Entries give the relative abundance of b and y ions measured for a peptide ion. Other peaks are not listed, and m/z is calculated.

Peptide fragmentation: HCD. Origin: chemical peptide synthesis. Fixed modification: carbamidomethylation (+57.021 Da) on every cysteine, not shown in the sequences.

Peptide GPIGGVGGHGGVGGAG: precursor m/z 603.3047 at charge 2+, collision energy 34
147.076 8 y2
155.081 100 b2
204.098 2 y3
261.119 6 y4
268.166 10 b3
325.187 9 b4
360.188 1 y5
366.693 1 b9(2+)
382.208 4 b5
395.204 2 b10(2+)
417.209 1 y6
423.714 2 b11(2+)
473.249 1 b12(2+)
474.231 6 y7
481.277 2 b6
501.759 2 b13(2+)
530.270 1 b14(2+)
538.298 1 b7
565.789 1 b15(2+)
574.794 3 y15(2+)
611.290 9 y8
668.311 6 y9
725.333 23 y10
732.379 3 b9
789.400 2 b10
824.401 6 y11
846.422 5 b11
881.422 14 y12
938.444 59 y13
945.490 5 b12
1002.512 2 b13
1051.528 15 y14
1059.533 3 b14

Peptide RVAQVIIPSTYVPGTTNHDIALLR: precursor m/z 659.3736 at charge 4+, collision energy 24
175.119 3 y1
277.674 7 b5(2+)
334.216 26 b6(2+)
390.758 10 b7(2+)
436.574 6 y12(3+)
455.272 11 b4
554.341 43 b5
618.995 88 y17(3+)
654.357 86 y12(2+)
656.690 10 y18(3+)
667.425 83 b6
700.435 3 y6
703.891 19 y13(2+)
780.509 91 b7
785.423 13 y14(2+)
835.947 11 y15(2+)
842.475 5 b16(2+)
879.463 11 y16(2+)
927.989 100 y17(2+)
984.531 9 y18(2+)
1065.641 2 b10
1307.707 40 y12
1406.775 3 y13

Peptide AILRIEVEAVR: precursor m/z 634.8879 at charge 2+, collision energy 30
175.119 100 y1
185.128 31 b2
298.213 8 b3
345.224 72 y3
454.314 21 b4
462.779 16 b8(2+)
474.267 9 y4
486.285 9 y8(2+)
498.298 9 b9(2+)
542.827 9 y9(2+)
573.336 42 y5
696.440 38 b6
702.378 39 y6
795.509 16 b7
815.462 65 y7
924.551 91 b8
995.588 55 b9
1094.657 60 b10

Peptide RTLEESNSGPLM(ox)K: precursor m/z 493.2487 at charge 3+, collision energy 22
147.113 18 y1
250.645 7 b4(2+)
252.646 19 y4(2+)
258.156 4 b2
281.157 11 y5(2+)
294.148 17 y2
315.166 18 b5(2+)
324.673 27 y6(2+)
358.682 14 b6(2+)
371.240 37 b3
381.694 17 y7(2+)
415.704 7 b7(2+)
425.210 11 y8(2+)
459.220 53 b8(2+)
489.732 2 y9(2+)
500.283 83 b4
504.285 65 y4
536.257 3 b10(2+)
561.307 96 y5
592.799 1 b11(2+)
629.325 100 b5
648.339 90 y6
666.317 4 b12(2+)
716.357 50 b6
762.381 27 y7
830.400 35 b7
849.413 10 y8
917.432 4 b8
974.454 6 b9
978.456 1 y9

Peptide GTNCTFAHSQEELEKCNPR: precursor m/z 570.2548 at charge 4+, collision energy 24
159.076 14 b2
272.172 1 y2
273.119 2 b3
273.626 1 y4(2+)
337.674 1 y5(2+)
402.195 1 y6(2+)
433.150 2 b4
458.737 2 y7(2+)
509.572 4 y12(3+)
523.258 3 y8(2+)
533.251 5 y13(3+)
546.245 4 y4
582.274 11 y14(3+)
587.780 1 y9(2+)
615.956 30 y15(3+)
651.809 1 y10(2+)
669.300 42 y16(3+)
674.340 1 y5
695.325 5 y11(2+)
701.967 16 b18(3+)
707.314 100 y17(3+)
763.854 2 y12(2+)
799.373 4 y13(2+)
872.907 3 y14(2+)
923.431 3 y15(2+)

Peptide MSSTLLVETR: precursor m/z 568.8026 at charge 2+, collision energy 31
175.119 5 y1
219.080 25 b2
276.167 31 y2
306.112 2 b3
405.209 24 y3
407.159 3 b4
504.278 61 y4
520.244 2 b5
617.362 100 y5
730.446 48 y6
831.493 31 y7
918.525 71 y8
1005.557 59 y9

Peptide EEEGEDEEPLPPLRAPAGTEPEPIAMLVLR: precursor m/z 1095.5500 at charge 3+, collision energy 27
175.119 3 y1
259.092 8 b2
288.203 1 y2
387.271 1 y3
388.135 4 b3
445.157 2 b4
456.789 8 y8(2+)
500.355 2 y4
569.836 11 y10(2+)
574.199 5 b5
631.396 2 y5
634.358 1 y11(2+)
689.226 10 b6
702.433 4 y6
797.437 7 y15(2+)
810.873 1 b14(2+)
815.517 1 y7
818.269 7 b7
832.956 2 y16(2+)
846.392 2 b15(2+)
894.918 1 b16(2+)
911.006 5 y17(2+)
912.570 16 y8
947.311 15 b8
958.947 1 b18(2+)
967.548 1 y18(2+)
1016.075 11 y19(2+)
1041.613 1 y9
1044.364 2 b9
1064.601 100 y20(2+)
1073.992 4 b20(2+)
1121.143 3 y21(2+)
1138.665 28 y10
1157.448 12 b10
1169.669 59 y22(2+)
1187.040 1 b22(2+)
1234.191 9 y23(2+)
1254.501 1 b11
1267.708 3 y11
1298.712 4 y24(2+)
1356.225 7 y25(2+)
1368.755 1 y12
1425.777 3 y13
1449.257 3 y27(2+)
1496.814 1 y14
1513.779 1 y28(2+)
1593.867 2 y15
1664.904 1 y16
1691.776 2 b15

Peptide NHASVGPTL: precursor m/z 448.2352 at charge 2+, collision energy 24
132.102 41 y1
233.150 6 y2
252.109 15 b2
283.638 3 b6(2+)
323.146 12 b3
330.202 21 y3
332.164 13 b7(2+)
382.688 41 b8(2+)
387.224 11 y4
391.214 3 y8(2+)
410.178 10 b4
486.292 2 y5
509.247 20 b5
566.268 100 b6
663.321 4 b7
764.369 52 b8
781.420 3 y8

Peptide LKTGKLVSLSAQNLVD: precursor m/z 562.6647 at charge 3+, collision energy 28
134.045 4 y1
233.113 16 y2
242.186 4 b2
343.234 1 b3
370.755 1 b7(2+)
400.255 1 b4
470.813 1 b9(2+)
514.329 1 b10(2+)
528.350 1 b5
549.848 5 b11(2+)
613.877 24 b12(2+)
641.434 1 b6
670.898 100 b13(2+)
727.440 42 b14(2+)
740.503 3 b7
776.975 1 b15(2+)
827.535 1 b8
940.619 2 b9
1027.651 1 b10
1098.688 1 b11
1226.747 1 b12
1340.790 1 b13

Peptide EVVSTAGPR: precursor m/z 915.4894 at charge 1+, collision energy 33
175.119 34 y1
229.118 75 b2
272.172 35 y2
328.187 59 b3
329.193 57 y3
400.230 64 y4
415.219 36 b4
501.278 45 y5
588.310 37 y6
644.325 43 b7
687.378 22 y7
786.447 100 y8

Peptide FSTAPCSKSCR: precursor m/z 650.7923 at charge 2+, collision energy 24
235.108 26 b2
407.193 22 b4
447.700 71 y7(2+)
483.218 23 y8(2+)
533.742 27 y9(2+)
577.258 47 y10(2+)
637.309 20 y5
894.392 100 y7

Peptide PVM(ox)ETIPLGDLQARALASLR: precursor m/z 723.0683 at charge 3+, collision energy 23
197.128 11 b2
344.164 9 b3
473.206 10 b4
549.841 10 y10(2+)
574.254 9 b5
635.865 2 y12(2+)
687.338 16 b6
740.933 100 y14(2+)
797.475 23 y15(2+)
847.999 17 y16(2+)
912.521 24 y17(2+)
986.038 34 y18(2+)
1035.572 2 y19(2+)